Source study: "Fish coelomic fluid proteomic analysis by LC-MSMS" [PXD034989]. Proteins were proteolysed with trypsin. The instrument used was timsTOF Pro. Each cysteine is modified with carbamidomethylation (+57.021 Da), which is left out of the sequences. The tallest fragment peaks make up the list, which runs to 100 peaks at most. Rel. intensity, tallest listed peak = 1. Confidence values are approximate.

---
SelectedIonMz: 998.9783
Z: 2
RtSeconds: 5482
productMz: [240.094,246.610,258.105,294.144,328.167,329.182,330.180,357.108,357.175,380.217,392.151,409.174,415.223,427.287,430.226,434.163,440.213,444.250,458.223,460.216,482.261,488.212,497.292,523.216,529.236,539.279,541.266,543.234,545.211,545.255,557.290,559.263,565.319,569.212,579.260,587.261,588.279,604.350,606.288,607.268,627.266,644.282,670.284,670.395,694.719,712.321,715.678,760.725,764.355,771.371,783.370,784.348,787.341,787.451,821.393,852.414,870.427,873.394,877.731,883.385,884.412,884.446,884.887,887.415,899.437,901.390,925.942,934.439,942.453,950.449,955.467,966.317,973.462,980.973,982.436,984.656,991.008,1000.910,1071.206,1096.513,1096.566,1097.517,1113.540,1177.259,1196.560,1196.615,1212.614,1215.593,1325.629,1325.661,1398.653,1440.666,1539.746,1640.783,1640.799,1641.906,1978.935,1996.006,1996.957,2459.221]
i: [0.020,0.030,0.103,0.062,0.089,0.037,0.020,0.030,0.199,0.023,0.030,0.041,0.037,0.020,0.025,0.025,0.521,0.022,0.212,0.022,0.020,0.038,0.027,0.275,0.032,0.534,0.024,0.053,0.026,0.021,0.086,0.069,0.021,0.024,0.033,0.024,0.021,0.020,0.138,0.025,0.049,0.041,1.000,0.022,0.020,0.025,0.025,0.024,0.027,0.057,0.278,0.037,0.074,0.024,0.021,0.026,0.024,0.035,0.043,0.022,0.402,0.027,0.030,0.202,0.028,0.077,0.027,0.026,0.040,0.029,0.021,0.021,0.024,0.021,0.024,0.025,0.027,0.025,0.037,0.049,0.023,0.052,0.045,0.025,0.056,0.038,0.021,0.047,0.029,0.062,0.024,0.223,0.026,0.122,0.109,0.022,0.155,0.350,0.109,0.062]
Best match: [Acetyl]-ASGVTVDDNVLTIFNDM[Oxidation]K
Estimated confidence: 99%
Mass error: -1.9 ppm | Matched intensity: 65% | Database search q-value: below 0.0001
Interpreted peaks:
240.09: b3-H2O+
258.11: b3+
294.14: y2+
329.18: a4+
357.18: b4+
392.15: y3-NH3+
409.17: y3+
427.29: VLTI internal
430.23: a5+
440.21: b5-H2O+
458.22: b5+
523.22: y4+
539.28: b6-H2O+
557.29: b6+
606.29: y5-CH4SO+
670.28: y5+
712.32: y12-NH3++
783.37: y6+
787.34: b8+
870.43: y15++
873.39: a9+
883.39: b9-H2O+
884.41: y7+
901.39: b9+
942.45: y17++
982.44: b10-H2O+
1096.51: b11-NH3+
1096.57: y9+
1097.52: b11-NH3+ isotope
1113.54: b11+
1196.56: b12-H2O+
1325.63: y11+
1440.67: y12+
1539.75: y13+
1640.78: y14+
1996.96: precursor+